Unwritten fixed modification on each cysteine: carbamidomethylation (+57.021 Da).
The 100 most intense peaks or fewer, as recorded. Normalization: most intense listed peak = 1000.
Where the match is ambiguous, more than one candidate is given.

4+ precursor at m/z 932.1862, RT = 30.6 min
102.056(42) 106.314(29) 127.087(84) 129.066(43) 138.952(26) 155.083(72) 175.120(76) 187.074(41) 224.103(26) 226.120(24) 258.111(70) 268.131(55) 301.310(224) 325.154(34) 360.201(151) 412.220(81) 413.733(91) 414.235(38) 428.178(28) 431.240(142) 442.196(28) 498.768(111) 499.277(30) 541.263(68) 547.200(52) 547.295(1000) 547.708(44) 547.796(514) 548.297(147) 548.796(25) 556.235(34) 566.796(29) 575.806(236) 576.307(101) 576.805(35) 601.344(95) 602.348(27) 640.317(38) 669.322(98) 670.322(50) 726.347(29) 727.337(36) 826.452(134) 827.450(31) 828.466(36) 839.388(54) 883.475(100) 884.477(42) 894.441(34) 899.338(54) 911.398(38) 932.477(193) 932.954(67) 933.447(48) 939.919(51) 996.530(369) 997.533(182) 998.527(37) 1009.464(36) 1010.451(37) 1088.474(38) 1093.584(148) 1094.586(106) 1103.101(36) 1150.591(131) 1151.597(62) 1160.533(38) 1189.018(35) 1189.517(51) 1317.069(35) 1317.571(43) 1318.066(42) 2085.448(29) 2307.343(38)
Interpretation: AGEP(ox)GLQGPAGP(ox)P(ox)GEKGEP(ox)GDDGPSGAEGPP(ox)GPQGLAGQR
ID confidence: 30%
Could also be: AGEP(ox)GLQGPAGPP(ox)GEKGEP(ox)GDDGP(ox)SGAEGPP(ox)GPQGLAGQR, 5%
The doubt is over which residue is modified.
Observed mass: 3724.716 Da
Matched peaks, taking the likeliest candidate:
y11++	547.295
y11++ isotope	547.796
y10+	996.530
y12++	575.806
y10+ isotope	997.533
y3+	360.201
y11+	1093.584
y11++ 2nd isotope	548.297
y4+	431.240
y8+	826.452
y12+	1150.591
y10++	498.768
y11+ isotope	1094.586
y12++ isotope	576.307
y9+	883.475
b7+	669.322
y6+	601.344
y8++	413.733
internal GP-CO	127.087
internal P(ox)GLQ	412.220
y1+	175.120
internal GP	155.083
b3+	258.111
b6+	541.263
y12+ isotope	1151.597
internal GPP(ox)	268.131
b18++	839.388
y20++	939.919
b7+ isotope	670.322
b2+	129.066
b29++ isotope	1317.571
b29++ 2nd isotope	1318.066
imm. E	102.056
y9+ isotope	884.477
internal GE	187.074
y8++ isotope	414.235
y13++	640.317
b13-NH3+	1160.533
y10+ 2nd isotope	998.527
b29++	1317.069
y12++ 2nd isotope	576.805
internal GPP(ox)G	325.154
b10+	894.441
y8+ isotope	827.450
y10++ isotope	499.277
b8+	726.347
b5+	428.178
internal PSGAE	442.196
y6+ isotope	602.348
y11++ 3rd isotope	548.796
internal PQ	226.120

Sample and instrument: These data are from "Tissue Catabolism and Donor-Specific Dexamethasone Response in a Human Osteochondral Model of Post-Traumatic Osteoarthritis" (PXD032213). Derived from Homo sapiens. Enzyme used for proteolysis: trypsin. Instrument and fragmentation method: Q Exactive HF-X, HCD.